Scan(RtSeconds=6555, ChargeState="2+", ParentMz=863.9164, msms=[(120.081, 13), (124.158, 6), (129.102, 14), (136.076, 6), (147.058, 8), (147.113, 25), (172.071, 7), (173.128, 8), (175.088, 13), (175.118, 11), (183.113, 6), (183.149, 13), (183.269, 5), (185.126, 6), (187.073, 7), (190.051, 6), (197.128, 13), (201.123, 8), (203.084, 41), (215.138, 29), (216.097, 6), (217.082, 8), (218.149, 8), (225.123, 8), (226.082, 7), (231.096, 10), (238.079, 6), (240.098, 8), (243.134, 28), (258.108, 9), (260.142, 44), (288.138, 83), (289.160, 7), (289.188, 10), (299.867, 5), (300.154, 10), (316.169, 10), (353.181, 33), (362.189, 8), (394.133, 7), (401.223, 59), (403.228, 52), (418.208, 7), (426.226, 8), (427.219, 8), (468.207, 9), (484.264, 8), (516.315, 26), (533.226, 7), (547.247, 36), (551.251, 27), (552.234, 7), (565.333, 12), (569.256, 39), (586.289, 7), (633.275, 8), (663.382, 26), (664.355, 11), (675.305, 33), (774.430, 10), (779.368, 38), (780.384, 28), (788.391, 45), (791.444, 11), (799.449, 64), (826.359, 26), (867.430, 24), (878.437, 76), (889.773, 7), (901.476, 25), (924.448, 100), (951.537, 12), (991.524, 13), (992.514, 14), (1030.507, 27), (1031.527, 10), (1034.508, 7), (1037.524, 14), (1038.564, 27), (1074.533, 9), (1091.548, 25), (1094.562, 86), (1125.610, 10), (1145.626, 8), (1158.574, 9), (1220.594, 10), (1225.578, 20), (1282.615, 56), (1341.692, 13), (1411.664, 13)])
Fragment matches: y1 +R at 175.118, y8 at 867.430, y9 +G at 924.448, y10 +I at 1037.524, y11 +G at 1094.562, y12 +M at 1225.578, y13 +G at 1282.615, y14 +E at 1411.664, b2 +MA at 203.084, b3 +L at 316.169, b6 +EGM at 633.275, a2 at 175.088, int LEG at 300.154, Imm-Y at 136.076
Match: MALEGMGIGSGQLGYSR (very high, 99%)
Modified residues: none
Elemental formula: C72H119N21O24S2
Theoretical neutral mass: 1725.8178 Da
Error: +0.2 ppm
Backbone bonds with an ion: 9 of 16
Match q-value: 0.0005
Protein: Epsin-3 (Epn3, Q91W69)
Location: 154-170
Protein's organism: Mus musculus

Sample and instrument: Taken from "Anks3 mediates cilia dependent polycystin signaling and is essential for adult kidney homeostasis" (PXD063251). Taxon: Mus musculus. The digesting enzyme was trypsin. The mass spectrometer was Q Exactive Plus.